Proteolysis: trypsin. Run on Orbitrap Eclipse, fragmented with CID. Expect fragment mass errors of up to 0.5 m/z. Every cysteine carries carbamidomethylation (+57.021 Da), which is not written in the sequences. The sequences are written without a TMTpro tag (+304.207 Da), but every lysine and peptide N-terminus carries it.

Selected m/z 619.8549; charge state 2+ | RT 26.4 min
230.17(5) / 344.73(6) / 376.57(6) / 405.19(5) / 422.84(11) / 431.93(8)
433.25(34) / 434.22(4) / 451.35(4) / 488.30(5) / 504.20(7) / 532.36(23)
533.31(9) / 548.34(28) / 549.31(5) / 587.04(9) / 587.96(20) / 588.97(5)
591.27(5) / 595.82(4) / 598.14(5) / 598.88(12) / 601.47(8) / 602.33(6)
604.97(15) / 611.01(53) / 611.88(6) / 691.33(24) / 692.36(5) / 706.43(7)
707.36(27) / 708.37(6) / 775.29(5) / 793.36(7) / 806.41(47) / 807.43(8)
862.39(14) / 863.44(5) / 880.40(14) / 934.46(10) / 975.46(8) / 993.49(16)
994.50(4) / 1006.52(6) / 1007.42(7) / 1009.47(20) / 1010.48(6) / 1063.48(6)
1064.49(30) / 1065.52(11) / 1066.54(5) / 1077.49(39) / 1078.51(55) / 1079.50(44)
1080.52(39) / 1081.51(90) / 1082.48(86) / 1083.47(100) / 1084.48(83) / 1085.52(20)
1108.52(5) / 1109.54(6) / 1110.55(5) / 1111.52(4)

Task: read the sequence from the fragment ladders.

Precursor neutral mass is 1237.695 Da (m/z 619.8549, charge state 2+).

y series read C-terminus first; origin at water plus a proton (19.018):
y ion 533.31: +514.29 = a gap of unknown composition
y ion 707.36: +174.05 = tentatively S + S
y ion 806.41: +99.05 = V
Remainder from the last y ion to MH+: 432.29 = Q with the terminal +304.21

From the N-terminus, the b series, with one proton (1.007) as its origin:
b1 433.25: +432.24 = Q with the terminal +304.21
b2 532.36: +99.11 = V
b4 706.43: +174.07 = tentatively S + S
b5 793.36: +86.93 = S
b6 880.40: +87.04 = S
b7 993.49: +113.09 = L/I
b8 1064.49: +71.00 = A
What is left from the last b ion to MH+ less water: 156.20 = R

Sequence with mass gaps: QV<174.07>SSLAR. L = Leu or Ile.

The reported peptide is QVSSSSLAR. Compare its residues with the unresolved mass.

Gap 174.07 -> SS (174.064)
Calculated mass 1237.695 Da; observed 1237.695 Da.

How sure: 99%
Annotated peaks: 405.19: a1 | 433.25: b1 | 434.22: b1 iso1 | 532.36: b2 | 533.31: y5 | 591.27: a3 | 601.47: b3-H2O | 611.01: precursor-H2O++ | 706.43: b4 | 707.36: y7 | 708.37: y7 iso1 | 793.36: b5 | 806.41: y8 | 807.43: y8 iso1 | 862.39: b6-H2O | 880.40: b6 | 975.46: b7-H2O | 993.49: b7 | 994.50: b7 iso1 | 1064.49: b8 | 1065.52: b8 iso1